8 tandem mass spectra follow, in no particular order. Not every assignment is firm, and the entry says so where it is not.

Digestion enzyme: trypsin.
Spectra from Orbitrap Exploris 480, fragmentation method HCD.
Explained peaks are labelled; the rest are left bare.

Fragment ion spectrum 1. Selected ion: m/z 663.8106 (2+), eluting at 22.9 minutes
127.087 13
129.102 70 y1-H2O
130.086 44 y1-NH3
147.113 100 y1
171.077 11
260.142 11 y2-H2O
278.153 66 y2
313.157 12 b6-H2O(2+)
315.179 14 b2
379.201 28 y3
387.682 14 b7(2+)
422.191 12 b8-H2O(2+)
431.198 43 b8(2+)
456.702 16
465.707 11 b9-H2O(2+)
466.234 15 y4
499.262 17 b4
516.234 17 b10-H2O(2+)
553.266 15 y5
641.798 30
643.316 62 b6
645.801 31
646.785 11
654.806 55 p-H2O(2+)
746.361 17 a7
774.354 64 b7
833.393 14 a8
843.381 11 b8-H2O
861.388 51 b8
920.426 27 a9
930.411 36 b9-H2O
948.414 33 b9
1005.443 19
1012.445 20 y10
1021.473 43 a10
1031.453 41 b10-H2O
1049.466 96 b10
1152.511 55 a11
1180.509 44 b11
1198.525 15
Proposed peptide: [+57.0215]-RTPSSGMSSTMK
Confidence: more likely than not

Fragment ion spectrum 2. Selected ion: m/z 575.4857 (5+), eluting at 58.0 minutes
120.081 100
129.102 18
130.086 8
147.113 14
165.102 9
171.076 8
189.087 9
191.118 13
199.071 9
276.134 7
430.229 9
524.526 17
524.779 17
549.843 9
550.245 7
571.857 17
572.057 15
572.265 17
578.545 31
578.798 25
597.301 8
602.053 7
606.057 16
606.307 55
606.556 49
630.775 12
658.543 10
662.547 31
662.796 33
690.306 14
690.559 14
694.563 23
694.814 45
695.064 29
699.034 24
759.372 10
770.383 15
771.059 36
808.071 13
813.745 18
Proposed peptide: not identified

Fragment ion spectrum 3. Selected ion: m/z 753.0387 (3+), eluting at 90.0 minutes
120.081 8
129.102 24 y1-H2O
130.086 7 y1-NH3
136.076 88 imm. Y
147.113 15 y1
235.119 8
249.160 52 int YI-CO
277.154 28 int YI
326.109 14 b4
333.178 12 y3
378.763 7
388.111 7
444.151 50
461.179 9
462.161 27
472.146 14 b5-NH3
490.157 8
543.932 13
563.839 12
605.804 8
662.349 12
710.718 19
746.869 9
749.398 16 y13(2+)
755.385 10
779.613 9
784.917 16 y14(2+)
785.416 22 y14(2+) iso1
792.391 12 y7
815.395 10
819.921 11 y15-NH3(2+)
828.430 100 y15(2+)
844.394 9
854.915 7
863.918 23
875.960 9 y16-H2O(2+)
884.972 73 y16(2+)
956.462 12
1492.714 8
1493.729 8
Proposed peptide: D[-18.0106]GNGYISAAELRHVMTNLGEK
Confidence: less likely

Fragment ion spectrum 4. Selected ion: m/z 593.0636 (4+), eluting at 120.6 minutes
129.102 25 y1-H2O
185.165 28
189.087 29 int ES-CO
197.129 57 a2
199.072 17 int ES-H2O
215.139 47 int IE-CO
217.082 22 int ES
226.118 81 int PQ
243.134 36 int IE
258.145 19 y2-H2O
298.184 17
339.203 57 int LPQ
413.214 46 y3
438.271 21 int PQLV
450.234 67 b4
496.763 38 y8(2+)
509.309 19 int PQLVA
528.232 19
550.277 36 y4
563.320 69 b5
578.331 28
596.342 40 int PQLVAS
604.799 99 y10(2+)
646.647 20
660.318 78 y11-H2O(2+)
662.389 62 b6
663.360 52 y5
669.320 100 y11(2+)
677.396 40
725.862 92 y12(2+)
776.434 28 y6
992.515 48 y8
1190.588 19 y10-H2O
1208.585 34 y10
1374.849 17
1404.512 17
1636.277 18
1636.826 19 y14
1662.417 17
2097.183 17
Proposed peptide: [-18.0106]-ELPQLVASVIESESEILHHEK
Confidence: about even

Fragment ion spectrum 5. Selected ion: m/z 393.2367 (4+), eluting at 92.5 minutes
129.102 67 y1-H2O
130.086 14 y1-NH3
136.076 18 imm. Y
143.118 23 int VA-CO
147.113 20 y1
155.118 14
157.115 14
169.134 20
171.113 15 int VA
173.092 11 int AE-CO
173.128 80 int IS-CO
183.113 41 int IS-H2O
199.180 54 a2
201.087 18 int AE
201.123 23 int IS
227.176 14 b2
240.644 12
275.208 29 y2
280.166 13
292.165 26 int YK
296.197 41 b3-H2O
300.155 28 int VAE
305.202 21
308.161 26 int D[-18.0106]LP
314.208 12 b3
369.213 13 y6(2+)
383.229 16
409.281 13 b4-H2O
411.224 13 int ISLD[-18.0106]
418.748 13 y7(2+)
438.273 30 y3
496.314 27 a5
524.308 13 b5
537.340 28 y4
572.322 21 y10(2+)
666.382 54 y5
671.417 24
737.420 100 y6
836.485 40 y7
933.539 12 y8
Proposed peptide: IISLD[-18.0106]LPVAEVYKK
Confidence: highly likely
Monoisotopic mass: 1568.9178 Da
Error: -0.1 ppm
Explained intensity: 87%

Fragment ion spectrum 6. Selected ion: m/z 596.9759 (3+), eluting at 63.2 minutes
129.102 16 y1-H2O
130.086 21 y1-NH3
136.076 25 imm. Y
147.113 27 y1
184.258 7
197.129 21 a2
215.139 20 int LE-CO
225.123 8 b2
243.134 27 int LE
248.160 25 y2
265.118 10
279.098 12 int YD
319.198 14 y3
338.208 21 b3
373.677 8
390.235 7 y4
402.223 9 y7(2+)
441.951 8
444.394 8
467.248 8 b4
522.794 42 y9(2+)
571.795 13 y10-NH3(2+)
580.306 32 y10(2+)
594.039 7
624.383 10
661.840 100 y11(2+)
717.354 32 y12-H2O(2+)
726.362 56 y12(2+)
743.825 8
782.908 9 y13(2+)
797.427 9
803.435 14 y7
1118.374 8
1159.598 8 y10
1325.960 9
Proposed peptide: [-18.0106]-ELLEYDLQQREAATK
Confidence: more likely than not

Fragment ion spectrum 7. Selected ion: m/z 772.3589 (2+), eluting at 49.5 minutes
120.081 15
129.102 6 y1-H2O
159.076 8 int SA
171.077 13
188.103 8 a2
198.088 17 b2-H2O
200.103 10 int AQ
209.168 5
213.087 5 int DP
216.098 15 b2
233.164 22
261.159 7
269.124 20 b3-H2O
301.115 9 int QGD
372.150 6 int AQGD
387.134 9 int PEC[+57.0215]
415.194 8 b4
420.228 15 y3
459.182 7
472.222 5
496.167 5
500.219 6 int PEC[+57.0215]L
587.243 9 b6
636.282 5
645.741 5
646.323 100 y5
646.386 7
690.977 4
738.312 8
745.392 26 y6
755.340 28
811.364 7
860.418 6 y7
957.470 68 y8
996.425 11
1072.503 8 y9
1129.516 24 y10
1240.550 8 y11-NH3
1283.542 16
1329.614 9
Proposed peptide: [+57.0215]-ASAQGDPDVPEC[+57.0215]LK
Confidence: more likely than not

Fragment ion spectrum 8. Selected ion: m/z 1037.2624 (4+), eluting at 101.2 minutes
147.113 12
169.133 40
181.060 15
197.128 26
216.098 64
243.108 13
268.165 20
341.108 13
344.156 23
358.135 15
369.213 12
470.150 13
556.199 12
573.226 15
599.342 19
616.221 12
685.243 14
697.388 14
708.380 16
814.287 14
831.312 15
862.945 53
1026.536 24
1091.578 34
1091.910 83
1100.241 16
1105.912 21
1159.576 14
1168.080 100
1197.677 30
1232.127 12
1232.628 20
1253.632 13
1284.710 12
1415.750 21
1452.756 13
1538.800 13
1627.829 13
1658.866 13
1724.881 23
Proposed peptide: no peptide assigned